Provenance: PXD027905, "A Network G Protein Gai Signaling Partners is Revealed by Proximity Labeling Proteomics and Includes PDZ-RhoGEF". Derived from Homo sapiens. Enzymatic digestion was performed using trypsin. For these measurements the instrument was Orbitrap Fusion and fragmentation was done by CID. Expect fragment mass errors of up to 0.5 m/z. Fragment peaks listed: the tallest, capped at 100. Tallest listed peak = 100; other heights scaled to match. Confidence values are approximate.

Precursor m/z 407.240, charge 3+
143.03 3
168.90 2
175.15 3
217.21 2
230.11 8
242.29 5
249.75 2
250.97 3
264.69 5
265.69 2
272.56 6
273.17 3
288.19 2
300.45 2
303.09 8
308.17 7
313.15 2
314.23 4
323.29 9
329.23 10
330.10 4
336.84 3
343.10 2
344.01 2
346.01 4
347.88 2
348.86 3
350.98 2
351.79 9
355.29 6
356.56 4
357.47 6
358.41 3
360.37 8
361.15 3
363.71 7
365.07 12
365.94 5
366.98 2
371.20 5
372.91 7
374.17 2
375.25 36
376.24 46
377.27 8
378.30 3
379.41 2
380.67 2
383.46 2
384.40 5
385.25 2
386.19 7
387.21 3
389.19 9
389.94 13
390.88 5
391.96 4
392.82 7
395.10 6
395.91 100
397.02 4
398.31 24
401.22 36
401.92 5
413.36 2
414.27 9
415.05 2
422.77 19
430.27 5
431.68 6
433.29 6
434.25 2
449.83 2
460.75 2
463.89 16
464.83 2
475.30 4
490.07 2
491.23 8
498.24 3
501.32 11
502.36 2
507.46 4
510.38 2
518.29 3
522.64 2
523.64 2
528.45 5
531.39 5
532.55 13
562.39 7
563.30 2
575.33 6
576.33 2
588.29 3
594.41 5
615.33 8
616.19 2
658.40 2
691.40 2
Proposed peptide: [+229.1629]-VTANNDK[+229.1629] (almost certain, 99%)
Matched intensity: 40%
Bond coverage: 6 of 6
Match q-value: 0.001
Observed mass: 1218.698 Da
Residues whose order the peaks leave open: none
Peak annotations: 329.23: b1, 360.37: y4++, 365.07: b5++, 376.24: y1, 377.27: y1 M+1, 395.91: y5++, 401.22: precursor-H2O+++, 422.77: b6++, 430.27: b2, 491.23: y2, 501.32: b3, 502.36: b3 M+1, 615.33: b4, 616.19: b4 M+1